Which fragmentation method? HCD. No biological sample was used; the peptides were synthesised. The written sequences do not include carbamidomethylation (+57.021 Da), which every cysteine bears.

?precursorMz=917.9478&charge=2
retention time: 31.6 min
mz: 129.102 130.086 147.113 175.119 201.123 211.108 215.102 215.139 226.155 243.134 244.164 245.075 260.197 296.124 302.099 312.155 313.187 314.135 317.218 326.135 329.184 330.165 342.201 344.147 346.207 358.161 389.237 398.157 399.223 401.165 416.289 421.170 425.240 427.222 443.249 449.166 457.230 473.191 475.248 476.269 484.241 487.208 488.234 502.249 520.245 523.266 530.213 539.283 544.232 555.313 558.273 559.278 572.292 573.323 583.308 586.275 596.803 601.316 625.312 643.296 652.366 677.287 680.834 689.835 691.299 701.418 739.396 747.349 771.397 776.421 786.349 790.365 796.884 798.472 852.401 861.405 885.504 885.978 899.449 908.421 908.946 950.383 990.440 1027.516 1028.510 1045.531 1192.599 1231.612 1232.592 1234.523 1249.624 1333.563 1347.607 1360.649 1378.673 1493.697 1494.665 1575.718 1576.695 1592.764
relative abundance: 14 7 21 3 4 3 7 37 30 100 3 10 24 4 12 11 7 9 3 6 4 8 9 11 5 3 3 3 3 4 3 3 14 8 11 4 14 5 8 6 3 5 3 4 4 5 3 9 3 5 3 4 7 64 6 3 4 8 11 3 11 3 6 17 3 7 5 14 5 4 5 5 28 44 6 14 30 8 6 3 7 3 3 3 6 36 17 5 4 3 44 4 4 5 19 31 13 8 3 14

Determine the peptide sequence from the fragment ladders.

Precursor: m/z 917.9478; charge: 2+; neutral mass: 1833.881 Da.

Reading from the C-terminal end, the y series starts at water plus a proton (19.018):
y1 147.113: +128.095 = K
y2 260.197: +113.084 = L/I
y3 389.237: +129.040 = E
y4 476.269: +87.032 = S
y5 573.323: +97.054 = P
y6 701.418: +128.095 = K
y7 798.472: +97.054 = P
y8 885.504: +87.032 = S
y9 1045.531: +160.027 = C(+57.02)
y10 1192.599: +147.068 = F
y11 1249.624: +57.025 = G
y12 1378.673: +129.049 = E
y13 1493.697: +115.024 = D
y14 1592.764: +99.067 = V
Subtracting the last y ion from MH+: 242.12 = a gap that could be E + L/I, or K + N

For the b series, read from the N-terminus and start from a proton (1.007):
b2 243.134: +242.127 = a gap that could be E + L/I, or K + N
b3 342.201: +99.067 = V
b4 457.230: +115.029 = D
b5 586.275: +129.045 = E
b6 643.296: +57.021 = G
b7 790.365: +147.069 = F
b8 950.383: +160.018 = C(+57.02)

The steps fix <gap 242.127>VDEGFCSPKPSELK, where a mass stands for residues that they leave open. L is written for L/I.

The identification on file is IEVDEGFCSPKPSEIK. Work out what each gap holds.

242.127: IE, 242.127 by calculation
Total: 1833.882 Da calculated, 1833.881 Da from the precursor.

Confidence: 99%
Fragment ions: 129.10 y1-H2O, 130.09 y1-NH3, 147.11 y1, 215.10 VD internal, 215.14 a2, 226.16 PK internal, 243.13 b2, 245.08 DE internal, 260.20 y2, 296.12 PSE-H2O internal, 302.10 DEG internal, 312.16 SEI-H2O internal, 313.19 SPK internal, 314.14 PSE internal, 326.14 EVD-H2O internal, 330.17 SEI internal, 342.20 b3, 344.15 EVD internal, 389.24 y3, 401.17 VDEG internal, 443.25 y8²⁺, 449.17 DEGF internal, 457.23 b4, 473.19 EVDE internal, 476.27 y4, 523.27 y9²⁺, 539.28 PKPSE internal, 555.31 y5-H2O, 558.27 a5, 573.32 y5, 586.28 b5, 596.80 y10²⁺, 625.31 y11²⁺, 643.30 b6, 652.37 PKPSEI internal, 680.83 y12-H2O²⁺, 689.84 y12²⁺, 701.42 y6, 747.35 y13²⁺, 790.37 b7, 796.88 y14²⁺, 798.47 y7, 852.40 y15-H2O²⁺, 861.41 y15²⁺, 885.50 y8, 908.95 precursor-H2O²⁺, 950.38 b8, 1027.52 y9-H2O, 1028.51 y9-NH3, 1045.53 y9, 1192.60 y10, 1231.61 y11-H2O, 1232.59 y11-NH3, 1249.62 y11, 1360.65 y12-H2O, 1378.67 y12, 1493.70 y13, 1575.72 b14, 1592.76 y14